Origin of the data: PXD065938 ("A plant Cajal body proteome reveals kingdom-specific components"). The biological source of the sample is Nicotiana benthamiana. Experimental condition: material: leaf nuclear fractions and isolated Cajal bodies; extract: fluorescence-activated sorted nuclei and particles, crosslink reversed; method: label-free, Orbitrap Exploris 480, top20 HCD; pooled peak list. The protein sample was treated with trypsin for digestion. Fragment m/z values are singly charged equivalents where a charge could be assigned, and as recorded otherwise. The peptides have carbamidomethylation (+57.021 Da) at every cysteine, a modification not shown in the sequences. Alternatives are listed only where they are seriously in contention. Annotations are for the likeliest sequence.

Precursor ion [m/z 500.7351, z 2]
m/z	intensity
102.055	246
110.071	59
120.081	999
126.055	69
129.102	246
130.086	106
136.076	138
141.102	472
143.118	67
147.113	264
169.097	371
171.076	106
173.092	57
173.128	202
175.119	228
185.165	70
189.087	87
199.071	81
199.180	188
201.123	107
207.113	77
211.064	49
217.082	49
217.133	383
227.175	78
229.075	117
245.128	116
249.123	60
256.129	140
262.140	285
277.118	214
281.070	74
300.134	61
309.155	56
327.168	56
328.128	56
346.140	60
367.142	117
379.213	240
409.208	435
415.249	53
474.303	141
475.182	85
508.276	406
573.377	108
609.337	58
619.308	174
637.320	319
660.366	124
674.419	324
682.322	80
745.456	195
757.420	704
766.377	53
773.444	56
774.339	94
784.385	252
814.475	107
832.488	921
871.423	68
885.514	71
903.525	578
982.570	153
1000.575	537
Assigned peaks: 102.055 (a1), 120.081 (imm(F)), 129.102 (y1-H2O), 130.086 (y1-NH3), 147.113 (y1), 189.087 (a2), 199.071 (b2-H2O), 217.082 (b2), 262.140 (y2), 346.140 (b3-H2O), 409.208 (y3), 475.182 (b4-H2O), 508.276 (y4), 619.308 (y5-H2O), 637.320 (y5), 766.377 (y6-H2O), 784.385 (y6), 871.423 (y7)
Candidate: ESFEVFDK
Match confidence: almost certain, 99%
Modifications: none
Formula: C46H65N9O16
Cleavages seen: 7 of 7
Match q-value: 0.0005
Order taken from the database: none